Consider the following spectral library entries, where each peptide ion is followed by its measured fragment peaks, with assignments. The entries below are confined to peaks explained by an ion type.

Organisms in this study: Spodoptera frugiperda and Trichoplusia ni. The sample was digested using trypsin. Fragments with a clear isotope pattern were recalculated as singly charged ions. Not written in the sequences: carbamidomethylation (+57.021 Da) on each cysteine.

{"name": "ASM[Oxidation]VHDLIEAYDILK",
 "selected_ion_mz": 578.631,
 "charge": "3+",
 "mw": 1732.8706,
 "mz_values": [110.072, 129.102, 130.086, 131.081, 136.076, 147.113, 159.077, 260.197, 373.281, 488.308, 651.371, 657.265, 706.350, 722.407, 742.355, 770.348, 851.449],
 "intensity_values": [100, 65, 39, 22, 81, 72, 20, 52, 22, 24, 25, 66, 28, 37, 53, 57, 47],
 "label": ["Imm-H", "y1-H2O", "y1-NH3", "a2", "Imm-Y", "y1", "b2", "y2", "y3", "y4", "y5", "b6", "b7-CH4SO", "y6", "a7", "b7", "y7"]}
Posterior probability: 0.99

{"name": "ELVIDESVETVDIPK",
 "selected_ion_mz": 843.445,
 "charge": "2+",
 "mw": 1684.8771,
 "mz_values": [129.102, 130.086, 147.113, 215.139, 225.123, 226.154, 243.134, 244.165, 324.191, 328.185, 342.202, 357.246, 445.194, 472.279, 1231.602, 1344.690],
 "intensity_values": [18, 8, 19, 71, 16, 10, 100, 59, 17, 12, 31, 11, 16, 15, 17, 9],
 "label": ["y1-H2O", "y1-NH3", "y1", "a2", "b2-H2O", "y2-H2O", "b2", "y2", "b3-H2O", "int VID", "b3", "y3", "int IDES", "y4", "y11", "y12"]}
Posterior probability: 0.99

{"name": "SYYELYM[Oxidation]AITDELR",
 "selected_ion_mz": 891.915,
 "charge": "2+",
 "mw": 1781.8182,
 "mz_values": [136.075, 175.119, 215.138, 223.107, 243.133, 251.102, 265.118, 288.203, 293.113, 299.139, 327.133, 388.186, 396.154, 406.197, 414.165, 417.247, 456.178, 525.196, 532.272, 543.207, 633.319, 638.283, 746.403, 817.439, 900.476, 964.473, 1063.540, 1127.536, 1176.625, 1240.626, 1305.664, 1369.658, 1468.726],
 "intensity_values": [100, 26, 4, 65, 5, 49, 13, 25, 53, 5, 5, 4, 10, 15, 24, 25, 4, 9, 14, 15, 39, 5, 23, 44, 46, 25, 78, 31, 33, 8, 24, 5, 7],
 "label": ["Imm-Y", "y1", "int IT", "a2", "int EL", "b2", "int YE-CO", "y2", "int YE", "int YY-CO", "int YY", "int YEL-H2O", "b3-H2O", "int YEL", "b3", "y3", "int YYE", "b4-H2O", "y4", "b4", "y5", "b5-H2O", "y6", "y7", "y8-CH4SO", "y8", "y9-CH4SO", "y9", "y10-CH4SO", "y10", "y11-CH4SO", "y11", "y12-CH4SO"]}
Posterior probability: 0.99

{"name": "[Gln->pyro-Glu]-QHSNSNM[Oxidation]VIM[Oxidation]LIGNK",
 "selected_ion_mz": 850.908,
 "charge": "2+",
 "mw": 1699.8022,
 "mz_values": [110.072, 129.102, 130.086, 147.113, 221.103, 244.129, 249.098, 261.127, 261.156, 301.150, 318.177, 336.131, 431.262, 432.163, 450.172, 519.195, 537.204, 544.345, 627.383, 634.222, 651.248, 691.382, 740.467, 798.281, 839.532, 869.358, 880.333, 897.350, 993.416, 1010.438, 1093.478, 1157.479],
 "intensity_values": [24, 75, 20, 41, 50, 9, 93, 9, 23, 8, 100, 51, 35, 14, 24, 10, 21, 18, 28, 10, 17, 19, 13, 36, 7, 8, 10, 23, 8, 20, 10, 11],
 "label": ["Imm-H", "y1-H2O", "y1-NH3", "y1", "a2", "y2-NH3", "b2", "int IM[Oxidation]", "y2", "y3-NH3", "y3", "b3", "y4", "b4-H2O", "b4", "b5-H2O", "b5", "y5", "y6-CH4SO", "b6-NH3", "b6", "y6", "y7-CH4SO", "b7", "y8-CH4SO", "a8", "b8-NH3", "b8", "b9-NH3", "b9", "b10-CH4SO", "b10"]}
Posterior probability: 0.99

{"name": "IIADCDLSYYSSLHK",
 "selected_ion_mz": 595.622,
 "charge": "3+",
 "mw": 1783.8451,
 "mz_values": [110.072, 129.102, 130.086, 133.043, 136.076, 147.113, 157.134, 159.076, 173.128, 185.130, 187.072, 199.181, 201.123, 227.176, 229.117, 251.150, 266.161, 276.065, 284.171, 347.101, 389.148, 391.092, 462.129, 484.288, 571.322, 734.384, 897.445, 984.478, 1097.564, 1212.597],
 "intensity_values": [68, 51, 26, 27, 98, 33, 7, 10, 9, 7, 13, 100, 18, 26, 7, 8, 23, 43, 40, 11, 12, 22, 20, 8, 27, 34, 22, 49, 10, 12],
 "label": ["Imm-H", "y1-H2O", "y1-NH3", "Imm-C(cam)", "Imm-Y", "y1", "int IA-CO", "int AD-CO", "int LS-CO", "int IA", "int AD", "a2", "int LS", "b2", "int DL", "int LH", "y2-H2O", "int DC", "y2", "int ADC", "int CDL", "int DCD", "int ADCD", "y4", "y5", "y6", "y7", "y8", "y9", "y10"]}
Posterior probability: 0.99

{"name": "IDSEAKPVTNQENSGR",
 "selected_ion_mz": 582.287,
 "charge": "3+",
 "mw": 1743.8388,
 "mz_values": [112.087, 158.092, 169.134, 175.072, 175.119, 185.056, 189.087, 197.129, 199.071, 200.139, 201.087, 201.124, 203.066, 217.082, 229.118, 232.140, 288.119, 298.140, 298.176, 314.099, 316.149, 319.172, 332.109, 403.146, 412.220, 416.186, 433.215, 544.248, 562.258, 672.305, 673.291, 690.316, 787.331, 804.358, 888.382, 905.406, 1004.476, 1083.518, 1084.503, 1101.528, 1212.600, 1229.623, 1300.661, 1516.734, 1614.743, 1631.762],
 "intensity_values": [2, 4, 13, 3, 12, 4, 7, 7, 3, 36, 3, 31, 7, 17, 31, 4, 6, 2, 4, 18, 3, 6, 12, 7, 2, 4, 21, 3, 18, 5, 6, 11, 2, 10, 3, 15, 6, 3, 21, 100, 4, 11, 4, 4, 2, 4],
 "label": ["Imm-R-NH3", "y1-NH3", "int PV-CO", "int DS-CO", "y1", "int DS-H2O", "int SE-CO", "int PV", "int SE-H2O", "int AK", "int EA", "a2", "int DS", "int SE", "b2", "y2", "int SEA", "b3-H2O", "int PVT", "int DSE-H2O", "b3", "y3", "int DSE", "int DSEA", "int PVTN", "y4-NH3", "y4", "y5-H2O", "y5", "y6-H2O", "y6-NH3", "y6", "y7-NH3", "y7", "y8-NH3", "y8", "y9", "y10-H2O", "y10-NH3", "y10", "y11-NH3", "y11", "y12", "y14", "y15-NH3", "y15"]}
Posterior probability: 0.90
Could also be: VESEAKPVTNQENSGR (prob. 0.10)